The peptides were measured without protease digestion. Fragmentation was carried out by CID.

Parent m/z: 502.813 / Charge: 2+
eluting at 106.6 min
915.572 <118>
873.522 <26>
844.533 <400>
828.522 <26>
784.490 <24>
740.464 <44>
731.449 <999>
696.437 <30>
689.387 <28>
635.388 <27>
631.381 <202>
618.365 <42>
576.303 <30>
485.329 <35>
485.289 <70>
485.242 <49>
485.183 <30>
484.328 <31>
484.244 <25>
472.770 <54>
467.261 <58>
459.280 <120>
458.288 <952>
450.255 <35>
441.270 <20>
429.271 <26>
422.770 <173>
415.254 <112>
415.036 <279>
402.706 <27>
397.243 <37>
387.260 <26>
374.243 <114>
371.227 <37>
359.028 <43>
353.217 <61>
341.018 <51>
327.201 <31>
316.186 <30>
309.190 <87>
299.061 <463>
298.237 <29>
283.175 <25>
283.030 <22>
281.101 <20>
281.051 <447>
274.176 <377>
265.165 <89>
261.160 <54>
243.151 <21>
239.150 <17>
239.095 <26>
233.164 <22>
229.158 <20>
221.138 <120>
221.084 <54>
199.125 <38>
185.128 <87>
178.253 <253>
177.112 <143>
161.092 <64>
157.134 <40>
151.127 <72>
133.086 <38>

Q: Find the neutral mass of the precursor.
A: 1003.611 Da, which is the difference m/z − 1.00728 multiplied by 2.

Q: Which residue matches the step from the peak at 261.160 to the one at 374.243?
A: Taking the difference yields 113.083, in agreement with leucine or isoleucine (L/I), residue mass 113.084.

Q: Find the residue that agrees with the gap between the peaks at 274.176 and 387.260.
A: Measured gap 113.084 versus residue mass 113.084: a match to leucine or isoleucine (L/I).

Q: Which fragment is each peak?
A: y(2) 161.092, y(3) 274.176, y(4) 387.260, y(6) 631.381, b(2) 261.160, b(3) 374.243, b(5) 618.365, b(6) 731.449, b(7) 844.533, b(8) 915.572, b(2)-18 243.151, a(2) 233.164

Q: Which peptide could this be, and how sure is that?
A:
- FILPFIIAA [99%]

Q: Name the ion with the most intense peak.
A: The peak at m/z 731.449 comes from b(6), that is, the first 6 residues (FILPFI), charge 1+.

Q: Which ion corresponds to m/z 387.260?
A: The ion y(4) gives the peak at m/z 387.260; it corresponds to the last 4 residues (IIAA), charge 1+.

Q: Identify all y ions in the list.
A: y2, y3, y4 and y6.